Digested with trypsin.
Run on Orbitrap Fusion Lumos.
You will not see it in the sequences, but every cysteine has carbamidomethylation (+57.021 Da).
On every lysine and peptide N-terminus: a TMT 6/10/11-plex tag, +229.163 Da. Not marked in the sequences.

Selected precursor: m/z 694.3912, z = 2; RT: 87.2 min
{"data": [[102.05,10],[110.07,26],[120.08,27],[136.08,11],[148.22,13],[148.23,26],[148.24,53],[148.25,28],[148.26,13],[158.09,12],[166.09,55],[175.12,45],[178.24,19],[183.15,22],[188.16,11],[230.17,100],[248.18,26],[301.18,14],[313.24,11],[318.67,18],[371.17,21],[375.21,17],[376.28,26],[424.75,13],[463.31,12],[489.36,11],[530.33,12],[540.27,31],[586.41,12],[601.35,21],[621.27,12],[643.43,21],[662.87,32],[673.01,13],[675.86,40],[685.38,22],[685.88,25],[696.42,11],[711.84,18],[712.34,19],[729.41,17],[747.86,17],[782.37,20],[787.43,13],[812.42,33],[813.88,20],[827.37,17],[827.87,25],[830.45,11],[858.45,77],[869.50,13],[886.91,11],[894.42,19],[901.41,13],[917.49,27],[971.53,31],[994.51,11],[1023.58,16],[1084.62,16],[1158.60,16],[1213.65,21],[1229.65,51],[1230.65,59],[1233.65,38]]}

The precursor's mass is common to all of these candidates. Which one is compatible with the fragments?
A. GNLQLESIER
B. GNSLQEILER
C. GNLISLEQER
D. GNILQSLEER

B
Matching the b and y ions to the spectrum gives 4 for A, 9 for B, 3 for C and 3 for D.

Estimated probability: 99%
Peaks accounted for: 230.17 is intact tag, 858.45 is b6, 175.12 is y1, 971.53 is b7, 685.88 is p-NH3++, 685.38 is p-H2O++, 1213.65 is b9, 601.35 is b4, 729.41 is b5, 1084.62 is b8, 787.43 is y6, 530.33 is y4, 158.09 is y1-NH3, 830.45 is a6, 102.05 is imm(E)